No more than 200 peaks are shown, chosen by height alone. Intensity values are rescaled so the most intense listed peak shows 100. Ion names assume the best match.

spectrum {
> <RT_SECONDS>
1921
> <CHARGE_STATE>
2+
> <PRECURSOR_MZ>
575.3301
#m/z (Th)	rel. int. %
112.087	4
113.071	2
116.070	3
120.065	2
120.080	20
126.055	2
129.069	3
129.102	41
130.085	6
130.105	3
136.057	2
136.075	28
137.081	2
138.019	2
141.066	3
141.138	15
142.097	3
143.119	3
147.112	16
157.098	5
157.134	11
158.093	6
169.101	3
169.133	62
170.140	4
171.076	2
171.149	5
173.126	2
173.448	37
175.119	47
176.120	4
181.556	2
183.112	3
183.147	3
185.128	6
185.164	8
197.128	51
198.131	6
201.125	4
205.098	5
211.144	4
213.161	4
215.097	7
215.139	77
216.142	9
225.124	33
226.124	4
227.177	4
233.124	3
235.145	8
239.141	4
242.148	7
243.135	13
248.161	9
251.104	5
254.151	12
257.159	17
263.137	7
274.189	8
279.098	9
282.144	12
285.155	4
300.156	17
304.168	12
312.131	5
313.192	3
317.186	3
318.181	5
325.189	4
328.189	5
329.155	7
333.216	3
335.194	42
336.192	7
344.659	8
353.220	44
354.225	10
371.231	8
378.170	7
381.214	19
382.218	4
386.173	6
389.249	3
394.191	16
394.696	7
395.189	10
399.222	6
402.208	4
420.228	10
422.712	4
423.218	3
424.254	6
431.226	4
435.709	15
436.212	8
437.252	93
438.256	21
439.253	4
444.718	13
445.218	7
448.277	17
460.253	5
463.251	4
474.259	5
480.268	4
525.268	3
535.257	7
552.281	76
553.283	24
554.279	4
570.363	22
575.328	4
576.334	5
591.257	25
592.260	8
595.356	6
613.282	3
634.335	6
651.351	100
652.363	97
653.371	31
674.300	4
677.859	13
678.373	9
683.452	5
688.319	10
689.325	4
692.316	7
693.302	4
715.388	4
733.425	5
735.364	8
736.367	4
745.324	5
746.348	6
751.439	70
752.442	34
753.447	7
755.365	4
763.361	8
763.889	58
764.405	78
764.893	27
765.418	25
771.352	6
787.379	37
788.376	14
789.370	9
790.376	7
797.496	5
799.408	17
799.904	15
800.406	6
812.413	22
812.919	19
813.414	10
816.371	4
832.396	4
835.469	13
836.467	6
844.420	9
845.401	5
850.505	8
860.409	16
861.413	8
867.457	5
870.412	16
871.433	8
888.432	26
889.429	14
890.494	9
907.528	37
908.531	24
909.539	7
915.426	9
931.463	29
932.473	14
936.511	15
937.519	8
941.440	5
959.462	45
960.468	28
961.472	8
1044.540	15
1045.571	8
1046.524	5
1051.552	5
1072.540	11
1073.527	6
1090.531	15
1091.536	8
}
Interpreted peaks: 147.112 = y1; 248.161 = y2; 335.194 = y3; 448.277 = y4; 652.363 = y6; 751.439 = y7; 850.505 = y8; 907.528 = y9; 243.135 = b2; 300.156 = b3; 399.222 = b4; 129.102 = y1-H2O; 130.085 = y1-NH3; 317.186 = y3-H2O; 733.425 = y7-H2O; 890.494 = y9-NH3; 225.124 = b2-H2O; 282.144 = b3-H2O; 381.214 = b4-H2O; 215.139 = a2; 371.231 = a4; 575.328 = prec++; 304.168 = int. VGF; 318.181 = int. GFI; 120.080 = immonium F; 130.105 = y1-H2O iso1; 216.142 = a2 iso1; 382.218 = b4-H2O iso1; 653.371 = y6 iso1; 752.442 = y7 iso1; 753.447 = y7 iso2; 908.531 = y9 iso1; 909.539 = y9 iso2
Peptide: ELGVVGFISTK
P(correct): 99%
Competing matches: n/a
Modified residues: none
Mass error: +1.3 ppm
Share of listed intensity explained: 27%
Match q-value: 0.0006
Precursor neutral mass: 1148.646 Da

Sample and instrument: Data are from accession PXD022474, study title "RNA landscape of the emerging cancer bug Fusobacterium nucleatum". Organism of origin: Fusobacterium nucleatum subsp. nucleatum ATCC 23726. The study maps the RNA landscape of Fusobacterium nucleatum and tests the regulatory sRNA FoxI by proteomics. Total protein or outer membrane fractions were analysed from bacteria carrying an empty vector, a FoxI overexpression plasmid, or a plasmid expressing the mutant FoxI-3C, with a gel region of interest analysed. The sample: strain: ATCC 23726. Proteolysis was carried out with trypsin. Mass spectrometer: Orbitrap Fusion. Fragmentation method: HCD.